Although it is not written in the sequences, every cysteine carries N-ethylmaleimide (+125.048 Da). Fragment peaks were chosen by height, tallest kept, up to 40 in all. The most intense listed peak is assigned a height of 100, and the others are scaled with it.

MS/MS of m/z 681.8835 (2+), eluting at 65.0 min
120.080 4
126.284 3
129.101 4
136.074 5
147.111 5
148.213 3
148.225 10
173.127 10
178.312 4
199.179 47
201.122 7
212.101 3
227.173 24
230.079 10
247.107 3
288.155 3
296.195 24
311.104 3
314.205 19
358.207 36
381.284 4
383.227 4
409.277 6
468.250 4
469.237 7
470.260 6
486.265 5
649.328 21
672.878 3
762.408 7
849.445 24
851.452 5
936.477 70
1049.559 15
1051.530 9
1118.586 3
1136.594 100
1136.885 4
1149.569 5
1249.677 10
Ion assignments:
147.111	y1+
358.207	y3+
486.265	y4+
649.328	y5+
762.408	y6+
849.445	y7+
936.477	y8+
1049.559	y9+
1136.594	y10+
1249.677	y11+
227.173	b2+
314.205	b3+
129.101	y1-H2O+
469.237	y4-NH3+
1118.586	y10-H2O+
296.195	b3-H2O+
409.277	b4-H2O+
199.179	a2+
672.878	prec-H2O++
173.127	internal LS-CO
201.122	internal LS
212.101	internal PN
288.155	internal SIS
136.074	imm(Y)
Peptide matches:
  ILSISSIYQPNK (high, 99%)
Calculated mass: 1361.7555 Da
Mass error: -2.2 ppm
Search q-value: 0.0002
Residues whose order the peaks leave open: P10-N11

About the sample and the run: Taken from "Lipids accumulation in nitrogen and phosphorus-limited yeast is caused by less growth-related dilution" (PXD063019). Species in the dataset: Yarrowia lipolytica and Rhodotorula toruloides. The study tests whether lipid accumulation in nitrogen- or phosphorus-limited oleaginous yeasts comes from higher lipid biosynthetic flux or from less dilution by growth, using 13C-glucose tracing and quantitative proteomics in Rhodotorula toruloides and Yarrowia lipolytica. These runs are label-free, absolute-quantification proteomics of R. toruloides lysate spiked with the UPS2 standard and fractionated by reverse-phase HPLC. Recorded for this sample: strain: IFO0880; material: cells; method: label-free data-dependent acquisition, Orbitrap Fusion Lumos. Cleavage enzyme: trypsin. Fragmentation was done with HCD.